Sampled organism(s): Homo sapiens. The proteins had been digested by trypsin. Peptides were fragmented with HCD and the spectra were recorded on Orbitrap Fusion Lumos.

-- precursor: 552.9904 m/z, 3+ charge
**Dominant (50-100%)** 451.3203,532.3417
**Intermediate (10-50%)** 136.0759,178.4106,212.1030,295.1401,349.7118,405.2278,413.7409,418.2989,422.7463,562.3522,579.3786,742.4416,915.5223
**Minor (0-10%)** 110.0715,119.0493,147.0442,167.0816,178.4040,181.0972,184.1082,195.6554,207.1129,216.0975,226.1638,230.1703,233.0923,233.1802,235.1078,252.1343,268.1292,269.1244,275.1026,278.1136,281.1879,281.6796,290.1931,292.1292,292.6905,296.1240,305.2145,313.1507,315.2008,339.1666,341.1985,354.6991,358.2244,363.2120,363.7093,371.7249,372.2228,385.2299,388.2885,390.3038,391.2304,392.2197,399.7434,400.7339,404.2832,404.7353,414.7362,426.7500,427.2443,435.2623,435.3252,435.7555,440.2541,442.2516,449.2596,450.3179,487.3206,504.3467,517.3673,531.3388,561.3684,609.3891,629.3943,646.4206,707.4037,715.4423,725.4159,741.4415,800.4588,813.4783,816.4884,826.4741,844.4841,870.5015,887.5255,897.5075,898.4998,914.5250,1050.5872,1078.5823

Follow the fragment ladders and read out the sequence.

The 3+ precursor ion, m/z 552.9904, has neutral mass 1655.949 Da.

y ions, from the C-terminus, starting at water plus a proton (19.018):
y1 451.3203: +432.3025 = K(+304.21)
y2 579.3786: +128.0583 = Q
y3 742.4416: +163.0630 = Y
y4 813.4783: +71.0367 = A
y5 914.5250: +101.0467 = T
From the end of the y ladder to the whole peptide (MH+): 742.43 = an unread stretch

Take a proton (1.007) as the start and read the b series from the N-terminus:
b1 418.2989: +417.2916 = L/I with the terminal +304.21
b2 532.3417: +114.0428 = N
b3 629.3943: +97.0526 = P
b5 844.4841: +215.0898 = a gap that could be N + T, or Q + S
b6 915.5223: +71.0382 = A
b7 1078.5823: +163.0600 = Y
Last b ion to MH+ minus water: 560.36 = a gap that could be K(+304.21) + Q

Across the two ladders, b 629.3943 to the complement of y 914.5250: 114.04 = N

The spectrum is assigned to [TMTpro]-INPNTAYQK[TMTpro], calculated mass 1655.949 Da. Caveat: nothing in these steps tells L from I.

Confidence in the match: firm, 99%
Fragment matches: [(136.0759, "imm Y"), (184.1082, "int(NP-CO)"), (207.1129, "int(AY-CO)"), (212.1030, "int(NP)"), (216.0975, "int(NT)"), (226.1638, "y1²⁺"), (235.1078, "int(AY)"), (281.6796, "y2-NH3²⁺"), (290.1931, "y2²⁺"), (292.1292, "int(YQ)"), (295.1401, "int(PNT-H2O)"), (305.2145, "whole tag"), (313.1507, "int(PNT)"), (363.2120, "y3-NH3²⁺"), (371.7249, "y3²⁺"), (390.3038, "a1"), (418.2989, "b1"), (451.3203, "y1"), (504.3467, "a2"), (532.3417, "b2"), (561.3684, "y2-H2O"), (562.3522, "y2-NH3"), (579.3786, "y2"), (629.3943, "b3"), (742.4416, "y3"), (813.4783, "y4"), (816.4884, "a5"), (826.4741, "b5-H2O"), (844.4841, "b5"), (887.5255, "a6"), (897.5075, "b6-H2O"), (898.4998, "b6-NH3"), (914.5250, "y5"), (915.5223, "b6"), (1050.5872, "a7"), (1078.5823, "b7")]